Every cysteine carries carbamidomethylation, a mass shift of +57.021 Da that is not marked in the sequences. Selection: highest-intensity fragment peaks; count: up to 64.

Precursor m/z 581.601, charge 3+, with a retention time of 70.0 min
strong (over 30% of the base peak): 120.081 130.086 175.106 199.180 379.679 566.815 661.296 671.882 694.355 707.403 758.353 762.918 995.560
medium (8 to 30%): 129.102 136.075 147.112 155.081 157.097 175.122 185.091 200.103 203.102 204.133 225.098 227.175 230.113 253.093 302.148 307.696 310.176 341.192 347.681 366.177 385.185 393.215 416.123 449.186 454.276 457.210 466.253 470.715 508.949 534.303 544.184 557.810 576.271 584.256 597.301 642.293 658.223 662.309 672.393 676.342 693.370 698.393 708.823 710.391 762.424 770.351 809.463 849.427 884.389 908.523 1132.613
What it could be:
1) LLDHM[Dioxidation]QNTPGFM[Oxidation]YK, probability 0.85
Elemental formula: C76H115N19O24S2
Calculated mass: 1741.7804 Da
Matched intensity: 47%
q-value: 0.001
From protein: ATP-dependent RNA helicase DDX18 (Ddx18, Q8K363)
Organism: Mus musculus
Neutral mass: 1741.781 Da
Stretches of unproven order: D3-M5, G10-F11
Peak annotations:
758.353  y6
694.355  y6-64
130.086  y1-17
199.180  a2
120.081  imm. F
379.679  y6^2
661.296  y5
129.102  y1-18
884.389  b7
770.351  b6
310.176  y2
597.301  y5-64
147.112  y1
393.215  y3-64
457.210  y3
449.186  int(PGFM[Oxidation])
416.123  int(DHM[Dioxidation])
227.175  b2
544.184  int(DHM[Dioxidation]Q)
136.075  imm. Y
302.148  int(PGF)
642.293  b5
347.681  y6-64^2
366.177  int(LDH)

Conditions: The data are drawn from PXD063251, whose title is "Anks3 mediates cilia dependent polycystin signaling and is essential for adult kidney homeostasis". Sample: Mus musculus. Sample details: strain: Pkd1 flox/flox; Pax8rtTA; TetOCre; material: primary kidney cell culture; extract: anti-Anks3 immunoprecipitate, 75 kDa gel band. The protease used was trypsin. The measurements were made on Q Exactive Plus.